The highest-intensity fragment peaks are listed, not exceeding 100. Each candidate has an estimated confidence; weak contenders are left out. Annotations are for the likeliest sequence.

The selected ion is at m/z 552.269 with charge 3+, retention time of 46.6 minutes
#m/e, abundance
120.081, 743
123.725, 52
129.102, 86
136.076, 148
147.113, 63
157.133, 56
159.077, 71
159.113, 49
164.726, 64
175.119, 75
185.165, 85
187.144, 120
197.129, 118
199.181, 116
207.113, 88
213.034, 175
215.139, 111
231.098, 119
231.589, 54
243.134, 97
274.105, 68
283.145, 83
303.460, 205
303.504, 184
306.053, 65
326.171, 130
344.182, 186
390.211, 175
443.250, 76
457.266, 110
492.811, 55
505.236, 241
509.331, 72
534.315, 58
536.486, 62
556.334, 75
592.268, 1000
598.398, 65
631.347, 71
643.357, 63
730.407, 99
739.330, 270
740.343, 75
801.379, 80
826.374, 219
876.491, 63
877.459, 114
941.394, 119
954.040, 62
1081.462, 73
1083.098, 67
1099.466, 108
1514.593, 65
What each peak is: {"592.268": "y5", "120.081": "immonium F", "739.330": "y6", "505.236": "y4", "826.374": "y7", "344.182": "b3", "390.211": "y3", "326.171": "b3-H2O", "187.144": "a2", "941.394": "y8", "231.098": "TE internal", "197.129": "b2-H2O", "215.139": "b2", "457.266": "b4", "1099.466": "y10", "243.134": "EL internal", "443.250": "TELV internal", "556.334": "b5", "175.119": "y1", "1081.462": "y10-H2O", "159.077": "SA internal", "274.105": "SAD internal", "643.357": "b6"}
Peptide call: ITELVSADSFSDNTR [99%]
Molecular formula: C69H111N19O28; Calculated monoisotopic mass: 1653.7846 Da; Share of listed intensity explained: 63%; Bonds covered: 12 of 14; Protein match: SD11922p (Spn55B, Q7JV69); Protein positions: 146-160; Neutral mass: 1653.785 Da; Stretches of unproven order: I1-T2, N13-T14

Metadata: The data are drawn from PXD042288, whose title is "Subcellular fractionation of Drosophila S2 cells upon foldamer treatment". The specimen is from Drosophila melanogaster. Sample conditions: material: cultured cells; medium: Schneider's Drosophila medium; time: 48 h. Proteolysis was carried out with trypsin. Spectra from Q Exactive HF, fragmentation method HCD.